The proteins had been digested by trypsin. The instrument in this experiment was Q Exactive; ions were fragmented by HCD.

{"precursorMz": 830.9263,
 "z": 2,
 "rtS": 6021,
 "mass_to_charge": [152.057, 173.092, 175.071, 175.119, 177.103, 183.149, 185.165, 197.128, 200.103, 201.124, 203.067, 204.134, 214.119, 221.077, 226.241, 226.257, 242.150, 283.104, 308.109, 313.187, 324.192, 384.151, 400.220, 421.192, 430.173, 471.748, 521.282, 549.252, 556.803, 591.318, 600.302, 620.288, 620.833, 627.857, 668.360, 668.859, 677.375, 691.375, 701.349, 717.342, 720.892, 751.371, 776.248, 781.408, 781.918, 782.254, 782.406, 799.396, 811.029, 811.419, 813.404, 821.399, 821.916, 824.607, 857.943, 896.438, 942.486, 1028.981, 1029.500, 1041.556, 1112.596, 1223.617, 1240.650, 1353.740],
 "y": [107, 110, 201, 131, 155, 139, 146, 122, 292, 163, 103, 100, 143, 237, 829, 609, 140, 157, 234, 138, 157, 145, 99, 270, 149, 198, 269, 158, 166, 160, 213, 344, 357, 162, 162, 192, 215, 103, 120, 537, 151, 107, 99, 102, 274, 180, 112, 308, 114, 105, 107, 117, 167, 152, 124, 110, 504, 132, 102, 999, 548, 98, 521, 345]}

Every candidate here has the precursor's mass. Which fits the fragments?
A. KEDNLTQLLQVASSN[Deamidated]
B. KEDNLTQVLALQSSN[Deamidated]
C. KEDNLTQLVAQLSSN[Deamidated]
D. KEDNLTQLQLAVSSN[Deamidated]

Answer: C (KEDNLTQLVAQLSSN[Deamidated]).

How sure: 0.99
Assignments: 175.071 -> int. SS, 200.103 -> int. AQ, 201.124 -> int. LS, 203.067 -> y2-H2O, 221.077 -> y2, 242.150 -> int. QL, 308.109 -> y3, 313.187 -> int. AQL, 400.220 -> int. AQLS, 421.192 -> y4, 471.748 -> b8^2, 521.282 -> b9^2, 549.252 -> y5, 556.803 -> b10^2, 600.302 -> b5, 620.288 -> y6, 620.833 -> b11^2, 668.360 -> b12-H2O^2, 668.859 -> b12-NH3^2, 677.375 -> b12^2, 701.349 -> b6, 720.892 -> b13^2, 821.916 -> prec-H2O^2, 942.486 -> b8, 1041.556 -> b9, 1112.596 -> b10, 1223.617 -> b11-NH3, 1240.650 -> b11, 1353.740 -> b12